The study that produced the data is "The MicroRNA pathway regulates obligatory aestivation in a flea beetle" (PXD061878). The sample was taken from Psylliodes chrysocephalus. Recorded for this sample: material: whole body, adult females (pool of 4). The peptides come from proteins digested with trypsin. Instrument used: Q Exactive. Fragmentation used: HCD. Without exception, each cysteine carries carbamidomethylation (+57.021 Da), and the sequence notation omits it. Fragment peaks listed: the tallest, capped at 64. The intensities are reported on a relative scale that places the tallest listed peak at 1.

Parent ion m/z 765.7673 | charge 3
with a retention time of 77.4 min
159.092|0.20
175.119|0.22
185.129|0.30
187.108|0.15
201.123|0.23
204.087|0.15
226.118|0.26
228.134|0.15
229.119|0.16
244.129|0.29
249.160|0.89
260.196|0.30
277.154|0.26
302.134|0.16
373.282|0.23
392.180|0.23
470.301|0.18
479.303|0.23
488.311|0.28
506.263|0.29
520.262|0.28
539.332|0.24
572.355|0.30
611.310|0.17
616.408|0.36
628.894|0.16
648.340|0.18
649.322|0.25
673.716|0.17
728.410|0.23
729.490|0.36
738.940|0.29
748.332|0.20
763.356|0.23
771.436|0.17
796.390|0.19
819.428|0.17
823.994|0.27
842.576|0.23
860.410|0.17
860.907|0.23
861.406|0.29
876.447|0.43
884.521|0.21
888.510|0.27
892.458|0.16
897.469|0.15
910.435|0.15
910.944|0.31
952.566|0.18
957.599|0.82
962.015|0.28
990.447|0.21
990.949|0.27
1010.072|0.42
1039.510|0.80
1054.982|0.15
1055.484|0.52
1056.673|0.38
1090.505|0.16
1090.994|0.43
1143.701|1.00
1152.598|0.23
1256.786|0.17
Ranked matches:
1. LYDKEGLGYISVDLLKDILK (99%)
Calculated mass: 2294.2774 Da
Error: +1.2 ppm
Share of listed intensity explained: 65%
Backbone bonds with an ion: 16 of 19
Protein match: EF-hand domain-containing protein (PSYICH_LOCUS10773, A0A9P0D503)
Protein positions: 111-130
Organism: Psylliodes chrysocephalus
Neutral mass: 2294.280 Da
Residues whose order the peaks leave open: L1-Y2, G6-L7, L19-K20
Fragment assignments:
187.108: internal SV
201.123: internal IS
228.134: internal GLG
229.119: internal DL
244.129: internal DK
249.160: a2
260.196: y2
277.154: b2
302.134: internal SVD
373.282: y3
392.180: b3
470.301: y4-H2O
479.303: y8^2
488.311: y4
520.262: b9^2
572.355: y10^2
611.310: b11-H2O^2
616.408: y5
628.894: y11^2
649.322: b5
673.716: y18^3
729.490: y6
738.940: y13^2
819.428: b7
823.994: y15^2
842.576: y7
876.447: b8
888.510: y16^2
952.566: y17^2
957.599: y8
962.015: b17^2
1010.072: y18^2
1039.510: b9
1056.673: y9
1143.701: y10
1152.598: b10
1256.786: y11